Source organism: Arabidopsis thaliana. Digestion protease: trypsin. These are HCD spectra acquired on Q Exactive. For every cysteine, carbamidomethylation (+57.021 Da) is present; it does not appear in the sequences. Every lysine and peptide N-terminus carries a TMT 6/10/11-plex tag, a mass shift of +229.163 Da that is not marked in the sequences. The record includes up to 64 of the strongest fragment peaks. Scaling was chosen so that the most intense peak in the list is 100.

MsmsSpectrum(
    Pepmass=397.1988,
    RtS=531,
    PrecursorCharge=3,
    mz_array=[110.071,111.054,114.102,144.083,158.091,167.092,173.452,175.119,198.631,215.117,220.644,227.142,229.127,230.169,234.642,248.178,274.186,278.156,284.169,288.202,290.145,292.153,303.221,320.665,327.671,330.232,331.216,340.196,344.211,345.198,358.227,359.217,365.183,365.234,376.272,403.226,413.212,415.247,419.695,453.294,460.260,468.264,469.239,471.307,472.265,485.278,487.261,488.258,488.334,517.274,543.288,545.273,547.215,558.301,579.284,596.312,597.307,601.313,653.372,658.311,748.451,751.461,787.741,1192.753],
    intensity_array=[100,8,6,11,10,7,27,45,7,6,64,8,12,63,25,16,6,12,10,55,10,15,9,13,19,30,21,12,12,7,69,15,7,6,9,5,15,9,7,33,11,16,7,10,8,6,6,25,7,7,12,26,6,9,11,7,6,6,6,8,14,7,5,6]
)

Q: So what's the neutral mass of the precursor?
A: The value is 1188.575 Da, the product of (m/z − 1.00728) and 3.

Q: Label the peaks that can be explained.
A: 175.12 [y1], 288.20 [y2], 403.23 [y3], 331.22 [b1], 234.64 [b2++], 292.15 [b3++], 320.67 [b4++], 158.09 [y1-NH3], 543.29 [y5-CH4SO], 658.31 [y6-CH4SO], 303.22 [a1], 110.07 [H immonium], 230.17 [intact tag]

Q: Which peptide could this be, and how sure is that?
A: THDGM[Oxidation]DLR 99%

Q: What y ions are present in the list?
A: y1, y2 and y3.

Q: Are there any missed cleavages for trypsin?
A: Zero.

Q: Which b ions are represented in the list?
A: b1, b2, b3 and b4.

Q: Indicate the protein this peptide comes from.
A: Guanosine nucleotide diphosphate dissociation inhibitor 1 (GDI1, Q96254), residues 156 to 163 (shared; other genes: 1).